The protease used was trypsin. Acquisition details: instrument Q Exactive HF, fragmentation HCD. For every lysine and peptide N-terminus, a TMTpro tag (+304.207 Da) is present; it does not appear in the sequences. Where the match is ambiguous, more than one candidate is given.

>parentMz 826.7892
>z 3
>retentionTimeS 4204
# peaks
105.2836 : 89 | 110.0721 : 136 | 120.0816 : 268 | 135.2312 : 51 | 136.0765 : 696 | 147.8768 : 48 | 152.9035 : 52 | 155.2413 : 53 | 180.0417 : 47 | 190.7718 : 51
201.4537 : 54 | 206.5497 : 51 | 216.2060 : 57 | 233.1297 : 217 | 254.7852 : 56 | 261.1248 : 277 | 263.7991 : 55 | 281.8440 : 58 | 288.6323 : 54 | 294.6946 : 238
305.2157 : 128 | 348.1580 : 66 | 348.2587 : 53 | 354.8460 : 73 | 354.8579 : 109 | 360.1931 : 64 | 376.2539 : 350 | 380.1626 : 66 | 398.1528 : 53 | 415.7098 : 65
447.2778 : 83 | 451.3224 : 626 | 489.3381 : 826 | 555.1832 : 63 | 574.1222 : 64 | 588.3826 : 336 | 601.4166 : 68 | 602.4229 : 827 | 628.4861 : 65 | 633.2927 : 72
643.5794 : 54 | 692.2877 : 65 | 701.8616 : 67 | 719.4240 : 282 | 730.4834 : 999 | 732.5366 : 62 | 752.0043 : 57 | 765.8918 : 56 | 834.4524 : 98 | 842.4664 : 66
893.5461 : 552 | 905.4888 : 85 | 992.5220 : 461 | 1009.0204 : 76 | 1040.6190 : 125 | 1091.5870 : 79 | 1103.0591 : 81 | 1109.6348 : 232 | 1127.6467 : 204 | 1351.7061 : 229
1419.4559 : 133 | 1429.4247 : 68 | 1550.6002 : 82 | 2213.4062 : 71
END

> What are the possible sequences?
ALIQYFSPYVSADMHK 99%

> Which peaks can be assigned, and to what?
| m/z | ion |
|---|---|
| 110.07 | H immonium |
| 120.08 | F immonium |
| 136.08 | Y immonium |
| 233.13 | internal-PY-CO |
| 261.12 | internal-PY |
| 294.69 | y(2) 2+ |
| 305.22 | cleaved tag |
| 348.16 | internal-SPY |
| 348.26 | a(1) |
| 360.19 | internal-PYV |
| 376.25 | b(1) |
| 451.32 | y(1) |
| 489.34 | b(2) |
| 588.38 | y(2) |
| 602.42 | b(3) |
| 633.29 | internal-PYVSAD |
| 719.42 | y(3) |
| 730.48 | b(4) |
| 834.45 | y(4) |
| 893.55 | b(5) |
| 905.49 | y(5) |
| 992.52 | y(6) |
| 1040.62 | b(6) |
| 1091.59 | y(7) |
| 1109.63 | b(7)-H2O |
| 1127.65 | b(7) |
| 1351.71 | y(9) |

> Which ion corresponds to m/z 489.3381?
The peak at m/z 489.3381 is the ion b(2), which here means the first 2 residues (AL), charge 1+.

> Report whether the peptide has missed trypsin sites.
Count: 0.

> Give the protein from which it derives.
COP9 signalosome complex subunit 1 (Gps1, Q99LD4), residues 353 to 368.

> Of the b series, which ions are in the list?
b1, b2, b3, b4, b5, b6 and b7.